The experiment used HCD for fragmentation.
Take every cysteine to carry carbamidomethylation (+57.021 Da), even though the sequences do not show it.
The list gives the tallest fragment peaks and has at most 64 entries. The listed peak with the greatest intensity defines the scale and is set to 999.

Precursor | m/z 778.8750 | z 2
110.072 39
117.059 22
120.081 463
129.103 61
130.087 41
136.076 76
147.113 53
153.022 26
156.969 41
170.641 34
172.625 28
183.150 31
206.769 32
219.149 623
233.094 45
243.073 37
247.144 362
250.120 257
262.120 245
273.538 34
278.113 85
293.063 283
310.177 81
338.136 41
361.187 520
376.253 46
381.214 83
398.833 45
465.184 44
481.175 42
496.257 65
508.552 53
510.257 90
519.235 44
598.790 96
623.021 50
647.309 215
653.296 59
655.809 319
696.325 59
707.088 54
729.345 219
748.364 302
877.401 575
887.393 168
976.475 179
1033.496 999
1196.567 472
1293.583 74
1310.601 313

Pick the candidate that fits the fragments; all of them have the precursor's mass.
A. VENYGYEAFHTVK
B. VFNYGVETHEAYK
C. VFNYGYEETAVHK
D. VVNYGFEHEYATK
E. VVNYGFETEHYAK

B fits best. How many b and y ions match? 2 for A, 16 for B, 10 for C, 4 for D and 6 for E.

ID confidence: 0.99
Peaks accounted for: 147.113 is y1, 310.177 is y2, 381.214 is y3, 510.257 is y4, 647.309 is y5, 748.364 is y6, 877.401 is y7, 976.475 is y8, 1033.496 is y9, 1196.567 is y10, 598.790 is y10^2+, 1310.601 is y11, 655.809 is y11^2+, 729.345 is y12^2+, 247.144 is b2, 361.187 is b3, 129.103 is y1-18, 130.087 is y1-17, 1293.583 is y11-17, 219.149 is a2, 250.120 is internal NY-28, 262.120 is internal FN, 278.113 is internal NY, 110.072 is H immonium, 120.081 is F immonium, 136.076 is Y immonium